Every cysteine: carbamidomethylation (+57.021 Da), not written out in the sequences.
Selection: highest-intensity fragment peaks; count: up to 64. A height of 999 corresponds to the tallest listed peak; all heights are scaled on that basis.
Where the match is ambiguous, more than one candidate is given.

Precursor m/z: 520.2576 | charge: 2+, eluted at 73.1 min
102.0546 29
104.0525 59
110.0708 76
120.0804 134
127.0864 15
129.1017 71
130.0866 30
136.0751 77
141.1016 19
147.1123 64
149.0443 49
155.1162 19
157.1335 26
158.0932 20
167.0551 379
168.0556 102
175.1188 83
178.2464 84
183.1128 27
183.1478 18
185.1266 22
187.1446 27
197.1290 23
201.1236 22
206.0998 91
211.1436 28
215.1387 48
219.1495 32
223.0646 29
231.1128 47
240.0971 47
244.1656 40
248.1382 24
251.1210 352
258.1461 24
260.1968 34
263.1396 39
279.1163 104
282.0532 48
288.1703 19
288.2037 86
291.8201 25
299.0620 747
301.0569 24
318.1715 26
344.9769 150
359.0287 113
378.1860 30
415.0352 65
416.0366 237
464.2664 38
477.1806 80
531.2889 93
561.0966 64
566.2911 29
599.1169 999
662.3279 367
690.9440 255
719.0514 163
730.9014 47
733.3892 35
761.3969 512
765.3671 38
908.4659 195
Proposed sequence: MFVMNEIR
Probability: 0.99
Modified residues: none
Formula: C45H74N12O12S2
Monoisotopic mass: 1038.4991 Da
Mass error: +1.5 ppm
Matched intensity: 30%
Bonds covered: 6 of 7
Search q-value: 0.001
Order not fixed by the main ion series: N5-E6
Fragment ions:
102.0546 29 E immonium
104.0525 59 M immonium
110.0708 76 ?
120.0804 134 F immonium
127.0864 15 ?
129.1017 71 ?
130.0866 30 ?
136.0751 77 ?
141.1016 19 ?
147.1123 64 ?
149.0443 49 ?
155.1162 19 ?
157.1335 26 ?
158.0932 20 y1-NH3
167.0551 379 ?
168.0556 102 ?
175.1188 83 y1
178.2464 84 ?
183.1128 27 ?
183.1478 18 ?
185.1266 22 ?
187.1446 27 ?
197.1290 23 ?
201.1236 22 ?
206.0998 91 ?
211.1436 28 ?
215.1387 48 ?
219.1495 32 ?
223.0646 29 ?
231.1128 47 ?
240.0971 47 ?
244.1656 40 ?
248.1382 24 ?
251.1210 352 a2
258.1461 24 ?
260.1968 34 ?
263.1396 39 ?
279.1163 104 b2
282.0532 48 ?
288.1703 19 ?
288.2037 86 y2
291.8201 25 ?
299.0620 747 ?
301.0569 24 ?
318.1715 26 ?
344.9769 150 ?
359.0287 113 ?
378.1860 30 b3
415.0352 65 ?
416.0366 237 ?
464.2664 38 ?
477.1806 80 ?
531.2889 93 y4
561.0966 64 ?
566.2911 29 ?
599.1169 999 ?
662.3279 367 y5
690.9440 255 ?
719.0514 163 ?
730.9014 47 ?
733.3892 35 ?
761.3969 512 y6
765.3671 38 ?
908.4659 195 y7

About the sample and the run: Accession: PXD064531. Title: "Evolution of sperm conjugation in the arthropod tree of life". Sample conditions: organism: Cuerna striata; material: spermatostyles (pooled from several males); extract: SDS-PAGE gel slice, in-gel tryptic digest; fraction: gel slice 3. The proteins underwent trypsin digestion. Instrument for these spectra: Orbitrap Fusion Lumos.